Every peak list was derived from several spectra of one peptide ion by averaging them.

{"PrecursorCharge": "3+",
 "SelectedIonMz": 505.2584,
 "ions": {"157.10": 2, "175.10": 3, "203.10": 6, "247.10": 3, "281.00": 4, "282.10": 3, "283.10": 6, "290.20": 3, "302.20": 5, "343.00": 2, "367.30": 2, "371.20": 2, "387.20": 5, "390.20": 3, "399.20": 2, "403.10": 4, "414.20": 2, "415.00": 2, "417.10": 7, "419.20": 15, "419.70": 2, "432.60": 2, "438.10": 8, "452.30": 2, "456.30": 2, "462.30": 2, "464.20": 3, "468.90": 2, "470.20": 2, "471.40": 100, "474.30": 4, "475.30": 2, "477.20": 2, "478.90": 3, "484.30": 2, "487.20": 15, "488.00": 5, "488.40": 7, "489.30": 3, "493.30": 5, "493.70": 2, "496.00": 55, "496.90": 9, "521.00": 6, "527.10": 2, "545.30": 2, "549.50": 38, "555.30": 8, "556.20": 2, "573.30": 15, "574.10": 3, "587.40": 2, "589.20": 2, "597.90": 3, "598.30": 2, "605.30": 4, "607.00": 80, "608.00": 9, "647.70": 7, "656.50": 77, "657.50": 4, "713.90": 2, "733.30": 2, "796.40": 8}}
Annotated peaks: 587.40: y5, 471.40: y8++, 521.00: y9++, 549.50: y10++, 607.00: y11++, 656.50: y12++, 203.10: b2, 302.20: b3, 417.10: b4, 474.30: b5, 573.30: b6, 555.30: b6-H2O, 475.30: b5 iso1, 556.20: b6-H2O iso1
Suggested sequence: SDVDGVPTRPVSER, probability 0.98
Molecular formula: C62H104N20O24
Explained intensity: 59%

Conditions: The sample analysed here came from Schizosaccharomyces pombe. The peptide ions were fragmented by CID. Fragment m/z values are accurate only to about 0.5.